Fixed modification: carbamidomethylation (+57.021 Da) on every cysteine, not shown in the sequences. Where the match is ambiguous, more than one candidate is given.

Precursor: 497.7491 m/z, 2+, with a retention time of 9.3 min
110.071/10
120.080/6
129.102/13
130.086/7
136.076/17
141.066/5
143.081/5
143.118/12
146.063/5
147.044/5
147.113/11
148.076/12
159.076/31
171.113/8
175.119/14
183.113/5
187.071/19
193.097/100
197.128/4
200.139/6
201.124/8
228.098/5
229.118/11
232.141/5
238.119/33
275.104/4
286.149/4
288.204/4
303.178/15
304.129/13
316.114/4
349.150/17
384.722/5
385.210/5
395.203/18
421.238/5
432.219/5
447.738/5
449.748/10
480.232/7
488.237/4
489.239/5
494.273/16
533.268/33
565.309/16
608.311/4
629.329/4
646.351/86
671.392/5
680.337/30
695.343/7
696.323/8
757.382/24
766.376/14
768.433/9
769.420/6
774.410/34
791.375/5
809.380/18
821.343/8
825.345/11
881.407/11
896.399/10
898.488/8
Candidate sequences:
1) LDASTASMAK, probability 90%
Precursor mass error: +3.6 ppm
Explained intensity: 12%
Cleavages seen: 6 of 9
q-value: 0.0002
Measured neutral mass: 993.484 Da
Peaks accounted for:
110.071/10 (none)
120.080/6 (none)
129.102/13 (y1-H2O)
130.086/7 (y1-NH3)
136.076/17 (none)
141.066/5 (none)
143.081/5 (none)
143.118/12 (none)
146.063/5 (none)
147.044/5 (none)
147.113/11 (y1)
148.076/12 (none)
159.076/31 (none)
171.113/8 (none)
175.119/14 (none)
183.113/5 (none)
187.071/19 (none)
193.097/100 (none)
197.128/4 (none)
200.139/6 (y2-H2O)
201.124/8 (a2)
228.098/5 (none)
229.118/11 (b2)
232.141/5 (none)
238.119/33 (none)
275.104/4 (none)
286.149/4 (none)
288.204/4 (none)
303.178/15 (none)
304.129/13 (none)
316.114/4 (none)
349.150/17 (none)
384.722/5 (none)
385.210/5 (none)
395.203/18 (none)
421.238/5 (none)
432.219/5 (none)
447.738/5 (none)
449.748/10 (none)
480.232/7 (none)
488.237/4 (b5)
489.239/5 (parent-NH3++)
494.273/16 (none)
533.268/33 (none)
565.309/16 (none)
608.311/4 (y6)
629.329/4 (none)
646.351/86 (none)
671.392/5 (none)
680.337/30 (none)
695.343/7 (y7)
696.323/8 (none)
757.382/24 (none)
766.376/14 (y8)
768.433/9 (none)
769.420/6 (none)
774.410/34 (none)
791.375/5 (none)
809.380/18 (none)
821.343/8 (none)
825.345/11 (none)
881.407/11 (y9)
896.399/10 (none)
898.488/8 (none)
Likely interfering peptide: DAEDAVYGR, charge 2, m/z 498.23; its peaks: 175.119 y1 | 187.071 b2 | 232.141 y2 | 316.114 b3 | 395.203 y3 | 494.273 y4 | 565.309 y5 | 680.337 y6 | 809.380 y7

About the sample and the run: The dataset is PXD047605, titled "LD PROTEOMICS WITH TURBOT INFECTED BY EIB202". This sample is of Scophthalmus maximus origin. Sample conditions: material: liver lipid droplets; time: 48 hours post-injection; treatment: PBS injection (control). Digestion was done with trypsin. Peptides were fragmented with HCD and the spectra were recorded on Q Exactive HF.